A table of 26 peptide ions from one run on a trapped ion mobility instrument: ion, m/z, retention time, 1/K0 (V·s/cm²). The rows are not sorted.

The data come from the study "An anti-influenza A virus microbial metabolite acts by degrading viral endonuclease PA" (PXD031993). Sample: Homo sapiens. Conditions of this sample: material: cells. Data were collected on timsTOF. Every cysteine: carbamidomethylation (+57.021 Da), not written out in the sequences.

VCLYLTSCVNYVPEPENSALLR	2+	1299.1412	76.7	1.349
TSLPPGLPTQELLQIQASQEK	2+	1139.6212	73.9	1.261
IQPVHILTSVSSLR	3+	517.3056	55.0	0.828
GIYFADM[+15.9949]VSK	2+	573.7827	39.0	0.900
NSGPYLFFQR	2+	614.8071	59.1	0.922
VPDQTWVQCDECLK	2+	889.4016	41.9	1.096
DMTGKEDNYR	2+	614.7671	8.3	0.930
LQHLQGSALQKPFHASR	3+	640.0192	19.1	0.903
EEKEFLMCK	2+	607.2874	23.4	0.922
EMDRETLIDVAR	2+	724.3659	37.6	1.012
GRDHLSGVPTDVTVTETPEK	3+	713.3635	30.2	0.906
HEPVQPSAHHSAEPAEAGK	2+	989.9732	7.2	1.151
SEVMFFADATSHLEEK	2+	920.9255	60.5	1.218
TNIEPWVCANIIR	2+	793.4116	66.9	1.054
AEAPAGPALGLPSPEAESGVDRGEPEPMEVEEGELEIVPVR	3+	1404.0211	78.2	1.211
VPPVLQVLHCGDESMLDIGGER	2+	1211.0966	77.0	1.337
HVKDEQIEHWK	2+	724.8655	9.8	1.010
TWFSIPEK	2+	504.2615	55.6	0.829
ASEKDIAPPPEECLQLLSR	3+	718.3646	53.4	0.901
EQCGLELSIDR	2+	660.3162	42.3	0.957
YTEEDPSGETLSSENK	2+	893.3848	18.6	1.077
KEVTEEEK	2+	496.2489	6.0	0.844
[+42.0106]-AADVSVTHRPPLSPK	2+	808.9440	30.8	1.123
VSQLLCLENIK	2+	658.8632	56.5	0.968
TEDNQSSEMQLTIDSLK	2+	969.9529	55.6	1.207
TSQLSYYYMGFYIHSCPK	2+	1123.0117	64.7	1.336